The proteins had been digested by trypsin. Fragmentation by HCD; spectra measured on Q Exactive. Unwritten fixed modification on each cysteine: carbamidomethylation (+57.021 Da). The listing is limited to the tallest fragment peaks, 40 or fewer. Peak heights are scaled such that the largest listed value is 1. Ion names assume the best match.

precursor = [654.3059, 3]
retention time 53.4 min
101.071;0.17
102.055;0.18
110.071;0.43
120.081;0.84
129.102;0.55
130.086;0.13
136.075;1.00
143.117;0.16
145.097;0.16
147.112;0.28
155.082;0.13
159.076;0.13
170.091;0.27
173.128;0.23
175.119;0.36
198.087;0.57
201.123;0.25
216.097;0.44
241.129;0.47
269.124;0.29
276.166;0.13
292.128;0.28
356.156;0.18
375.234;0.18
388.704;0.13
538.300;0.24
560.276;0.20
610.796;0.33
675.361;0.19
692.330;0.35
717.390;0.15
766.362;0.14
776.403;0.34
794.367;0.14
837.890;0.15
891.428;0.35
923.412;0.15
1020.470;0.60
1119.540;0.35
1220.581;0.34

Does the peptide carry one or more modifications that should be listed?
The answer is no.

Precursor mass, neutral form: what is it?
Result 1959.896 Da; calc: (m/z − 1.00728) × 3.

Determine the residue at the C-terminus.
Arginine, symbol R.

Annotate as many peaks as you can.
- imm Y, 136.08
- imm F, 120.08
- y8, 1020.47
- b3-H2O, 198.09
- b3, 216.10
- imm H, 110.07
- y1, 175.12
- y11++, 692.33
- y9, 1119.54
- y7, 891.43
- y10, 1220.58
- y6, 776.40
- y10++, 610.80
- b4-H2O, 269.12
- internal SGF, 292.13
- internal TV, 201.12
- y4, 538.30
- internal TV-CO, 173.13
- y9++, 560.28
- y5, 675.36
- y3, 375.23
- imm E, 102.06
- b5-H2O, 356.16
- y14++, 837.89
- y13++, 794.37
- y2, 276.17
- y6++, 388.70
- internal GT, 159.08

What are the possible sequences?
GGTASGFYTVEDTHYVTR
Estimated probability: 99%
Could also be: none found

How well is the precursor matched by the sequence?
The error is -0.2 ppm relative to the theoretical m/z of 654.3060.

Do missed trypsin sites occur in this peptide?
No site was missed.

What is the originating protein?
Protein flightless-1 homolog (FLII, Q13045), residues 603 to 620.